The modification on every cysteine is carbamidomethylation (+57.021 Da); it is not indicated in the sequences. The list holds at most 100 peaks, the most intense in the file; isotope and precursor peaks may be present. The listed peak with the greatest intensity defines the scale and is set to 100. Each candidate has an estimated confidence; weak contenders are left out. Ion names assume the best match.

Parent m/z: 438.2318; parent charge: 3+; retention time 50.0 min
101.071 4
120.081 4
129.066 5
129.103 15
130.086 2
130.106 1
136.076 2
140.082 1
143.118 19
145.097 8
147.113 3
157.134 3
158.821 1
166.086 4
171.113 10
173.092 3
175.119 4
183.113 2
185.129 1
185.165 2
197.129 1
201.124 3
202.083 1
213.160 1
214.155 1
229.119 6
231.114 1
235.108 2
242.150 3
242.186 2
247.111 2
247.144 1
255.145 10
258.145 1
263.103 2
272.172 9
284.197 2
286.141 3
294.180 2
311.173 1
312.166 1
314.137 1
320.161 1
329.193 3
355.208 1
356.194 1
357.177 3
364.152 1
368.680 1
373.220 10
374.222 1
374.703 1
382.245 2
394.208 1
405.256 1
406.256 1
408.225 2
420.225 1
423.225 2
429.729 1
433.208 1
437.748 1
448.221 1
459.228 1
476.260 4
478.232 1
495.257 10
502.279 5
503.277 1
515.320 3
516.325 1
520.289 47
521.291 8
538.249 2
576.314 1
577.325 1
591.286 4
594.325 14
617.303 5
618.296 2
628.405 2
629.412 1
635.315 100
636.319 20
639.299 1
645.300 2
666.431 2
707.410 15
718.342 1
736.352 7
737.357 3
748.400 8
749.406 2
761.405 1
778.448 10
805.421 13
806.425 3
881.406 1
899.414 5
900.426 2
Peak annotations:
- 120.081: F immonium
- 129.103: y1-18
- 130.086: y1-17
- 130.106: y1-18 M+1
- 136.076: Y immonium
- 145.097: a2
- 147.113: y1
- 173.092: b2
- 258.145: y2-18
- 368.680: y6^2
- 423.225: y3
- 538.249: y4
- 639.299: y5
- 718.342: y6-18
- 736.352: y6
- 737.357: y6 M+1
- 881.406: y7-18
- 899.414: y7
Top candidate: TALKYPTDFEK
Certainty: 0.90
Mods: none
Monoisotopic mass: 1311.6711 Da
Precursor mass error: +1.9 ppm
Intensity explained: 12%
Bonds covered: 7 of 10
Protein: Endopeptidase PepO (pepO, D8DUH8)
Residues whose order the peaks leave open: T1-A2, L3-K4, F9-E10
Probably mixed in: AGIDFTPR [z=2] - b2 129.066, y1 175.119, b3 242.150, y2 272.172, b4 357.177, y3 373.220, y4 520.289, y5 635.315, y6 748.400, y7 805.421

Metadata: Source species: Segatella baroniae B14. Sample conditions: strain: B14; material: cells; medium: M2-B. Digest: trypsin. Instrument = Q Exactive HF; fragmentation = HCD.